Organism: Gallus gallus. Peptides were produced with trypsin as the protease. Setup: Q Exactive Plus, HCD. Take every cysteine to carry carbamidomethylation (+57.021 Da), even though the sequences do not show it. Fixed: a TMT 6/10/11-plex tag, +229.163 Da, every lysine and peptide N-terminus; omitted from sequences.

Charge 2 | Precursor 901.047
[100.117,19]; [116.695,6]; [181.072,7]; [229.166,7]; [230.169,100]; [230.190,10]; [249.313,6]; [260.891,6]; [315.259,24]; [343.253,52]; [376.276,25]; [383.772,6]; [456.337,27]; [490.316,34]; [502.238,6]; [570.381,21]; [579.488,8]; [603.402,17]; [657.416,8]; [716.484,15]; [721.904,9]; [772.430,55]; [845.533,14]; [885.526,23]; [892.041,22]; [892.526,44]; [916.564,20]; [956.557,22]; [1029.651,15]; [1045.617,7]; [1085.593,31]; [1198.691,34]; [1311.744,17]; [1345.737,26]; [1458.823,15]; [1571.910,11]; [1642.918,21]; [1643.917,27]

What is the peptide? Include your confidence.
LLNSDLAELINK [0.99]

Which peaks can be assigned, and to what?
376.28 y1 | 490.32 y2 | 603.40 y3 | 716.48 y4 | 845.53 y5 | 916.56 y6 | 1029.65 y7 | 1345.74 y10 | 1458.82 y11 | 343.25 b1 | 456.34 b2 | 570.38 b3 | 657.42 b4 | 772.43 b5 | 885.53 b6 | 956.56 b7 | 1085.59 b8 | 1198.69 b9 | 315.26 a1 | 892.04 p-H2O^2+ | 892.53 p-NH3^2+ | 230.17 tag ion